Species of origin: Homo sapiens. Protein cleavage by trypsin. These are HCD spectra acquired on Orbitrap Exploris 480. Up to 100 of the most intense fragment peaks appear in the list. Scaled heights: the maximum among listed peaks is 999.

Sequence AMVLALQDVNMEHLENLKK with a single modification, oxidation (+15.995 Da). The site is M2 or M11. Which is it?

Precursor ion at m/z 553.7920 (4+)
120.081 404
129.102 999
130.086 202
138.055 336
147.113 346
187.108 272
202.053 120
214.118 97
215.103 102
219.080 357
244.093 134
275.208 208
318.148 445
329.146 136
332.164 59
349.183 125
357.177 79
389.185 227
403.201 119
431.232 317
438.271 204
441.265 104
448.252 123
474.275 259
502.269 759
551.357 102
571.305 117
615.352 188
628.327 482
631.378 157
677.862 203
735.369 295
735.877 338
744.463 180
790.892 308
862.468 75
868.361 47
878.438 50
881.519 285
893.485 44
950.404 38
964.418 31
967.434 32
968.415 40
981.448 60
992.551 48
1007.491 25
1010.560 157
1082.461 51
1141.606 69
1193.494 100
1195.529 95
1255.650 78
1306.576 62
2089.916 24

The modification lies on M2, hence AM[Oxidation]VLALQDVNMEHLENLKK. What is seen for b3 at 318.148, b5 at 502.269 and y10 2+ at 628.327 fits M2 and does not fit M11.

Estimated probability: 99%
Marked peaks: {"y1-H2O": 129.102, "y1-NH3": 130.086, "y1": 147.113, "DV-CO internal": 187.108, "VN internal": 214.118, "DV internal": 215.103, "b2": 219.080, "QD internal": 244.093, "y2": 275.208, "b3": 318.148, "DVN internal": 329.146, "LQD internal": 357.177, "b4": 431.232, "b5-CH4SO": 438.271, "y7 2+": 441.265, "a5": 474.275, "b5": 502.269, "b6-CH4SO": 551.357, "y9 2+": 571.305, "b6": 615.352, "y10 2+": 628.327, "y5": 631.378, "y11 2+": 677.862, "y12 2+": 735.369, "y12 2+ M+1": 735.877, "y6": 744.463, "y13-NH3 2+": 790.892, "y7": 881.519, "y8-H2O": 992.551, "y8": 1010.560, "y9": 1141.606, "y10": 1255.650}